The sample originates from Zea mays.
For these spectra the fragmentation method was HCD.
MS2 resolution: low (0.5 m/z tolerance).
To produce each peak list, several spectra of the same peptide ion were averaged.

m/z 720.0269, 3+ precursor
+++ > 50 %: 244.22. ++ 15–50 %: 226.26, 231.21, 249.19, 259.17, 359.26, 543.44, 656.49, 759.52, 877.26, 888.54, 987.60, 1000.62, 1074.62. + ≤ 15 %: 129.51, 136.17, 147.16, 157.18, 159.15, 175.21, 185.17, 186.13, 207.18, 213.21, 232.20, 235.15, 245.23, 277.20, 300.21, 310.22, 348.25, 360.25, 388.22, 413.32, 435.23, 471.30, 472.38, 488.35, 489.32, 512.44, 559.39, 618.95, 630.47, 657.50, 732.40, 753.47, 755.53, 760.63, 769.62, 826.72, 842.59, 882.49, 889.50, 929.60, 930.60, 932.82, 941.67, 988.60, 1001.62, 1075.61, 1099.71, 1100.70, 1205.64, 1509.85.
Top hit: EFETNEATHVASSVLAIDPK
How sure: 0.99
Molecular formula: C94H148N24O34; Monoisotopic mass: 2157.0590 Da; Intensity explained: 52%; Residues whose order the peaks leave open: E1-F2, E6-T8
Peaks accounted for:
* 147.16 = y1
* 244.22 = y2
* 359.26 = y3
* 472.38 = y4
* 543.44 = y5
* 656.49 = y6
* 755.53 = y7
* 842.59 = y8
* 929.60 = y9
* 1000.62 = y10
* 1099.71 = y11
* 618.95 = y12 2+
* 769.62 = y15 2+
* 826.72 = y16 2+
* 877.26 = y17 2+
* 941.67 = y18 2+
* 277.20 = b2
* 226.26 = y2-H2O
* 259.17 = b2-H2O
* 388.22 = b3-H2O
* 489.32 = b4-H2O
* 732.40 = b6-H2O
* 249.19 = a2
* 360.25 = y3 M+1
* 657.50 = y6 M+1
* 930.60 = y9 M+1
* 1001.62 = y10 M+1
* 1100.70 = y11 M+1